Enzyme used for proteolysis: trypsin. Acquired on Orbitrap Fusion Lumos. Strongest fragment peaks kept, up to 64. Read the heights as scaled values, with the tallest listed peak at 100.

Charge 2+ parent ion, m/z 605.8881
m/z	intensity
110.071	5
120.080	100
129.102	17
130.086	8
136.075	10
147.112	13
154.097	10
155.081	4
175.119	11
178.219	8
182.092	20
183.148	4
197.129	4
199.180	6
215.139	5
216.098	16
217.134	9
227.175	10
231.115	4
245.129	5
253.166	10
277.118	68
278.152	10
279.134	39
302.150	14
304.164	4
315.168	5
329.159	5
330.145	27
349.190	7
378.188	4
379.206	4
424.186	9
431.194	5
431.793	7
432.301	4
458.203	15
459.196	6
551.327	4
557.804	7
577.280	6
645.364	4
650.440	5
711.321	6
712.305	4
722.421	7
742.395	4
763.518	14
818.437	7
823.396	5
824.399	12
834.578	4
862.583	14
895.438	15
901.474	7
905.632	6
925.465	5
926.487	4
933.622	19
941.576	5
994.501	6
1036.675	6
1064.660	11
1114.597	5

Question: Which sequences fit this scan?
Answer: LRPLGLLVAMK
Match confidence: 99%

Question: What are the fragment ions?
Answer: 129.102 y1-H2O, 130.086 y1-NH3, 147.112 y1, 253.166 b2-NH3, 278.152 y2, 349.190 y3, 431.793 b8 2+, 650.440 b6, 763.518 b7, 862.583 b8, 905.632 a9, 933.622 b9, 941.576 y9, 1064.660 b10

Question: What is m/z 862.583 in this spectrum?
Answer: It is b8 at m/z 862.583: the first 8 residues (LRPLGLLV), charge 1+.

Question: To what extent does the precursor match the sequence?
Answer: Error -1.2 ppm vs. calculated m/z 605.8888.

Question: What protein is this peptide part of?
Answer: CD320 antigen (CD320, Q9NPF0), residues 259 to 269.